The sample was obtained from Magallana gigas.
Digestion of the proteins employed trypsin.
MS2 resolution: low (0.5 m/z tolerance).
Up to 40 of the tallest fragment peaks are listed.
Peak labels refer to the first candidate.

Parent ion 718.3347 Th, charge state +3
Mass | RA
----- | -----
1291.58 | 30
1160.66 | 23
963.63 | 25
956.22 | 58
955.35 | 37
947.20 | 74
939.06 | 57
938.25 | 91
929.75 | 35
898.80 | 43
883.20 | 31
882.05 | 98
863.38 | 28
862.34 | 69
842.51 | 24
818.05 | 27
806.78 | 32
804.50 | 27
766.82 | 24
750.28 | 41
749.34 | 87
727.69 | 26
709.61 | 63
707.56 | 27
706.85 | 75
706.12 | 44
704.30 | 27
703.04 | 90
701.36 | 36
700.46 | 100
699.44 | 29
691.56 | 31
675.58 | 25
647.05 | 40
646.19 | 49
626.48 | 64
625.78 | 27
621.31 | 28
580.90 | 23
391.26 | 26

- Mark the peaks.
  621.31 (y5), 749.34 (y6 +Q), 862.34 (y7 +I), 675.58 (y11²⁺), 818.05 (y14²⁺ +GDL), 882.05 (y15²⁺ +Q), 391.26 (b3 +NYL), 804.50 (b7), 1160.66 (b10 +LEN), 580.90 (b10²⁺), 1291.58 (b11 +M), 646.19 (b11²⁺), 703.04 (b12²⁺ +I), 766.82 (b13²⁺ +Q), 947.20 (b16²⁺ +DNM), 938.25 (y16²⁺ or b16-H2O²⁺), 750.28 (y6 iso1), 863.38 (y7 iso1)

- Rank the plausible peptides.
  NYLQGDLLENMIQDNMNK (99%)

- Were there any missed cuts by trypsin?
  Missed cleavages: none.

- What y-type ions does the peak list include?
  y5, y6, y7, y11, y14 and y15.

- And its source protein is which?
  Steroid 21-hydroxylase (A0A8W8IQX7), residues 138 to 155; it is shared, with other genes numbering 4.

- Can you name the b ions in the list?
  b3, b7, b10, b11, b12, b13 and b16.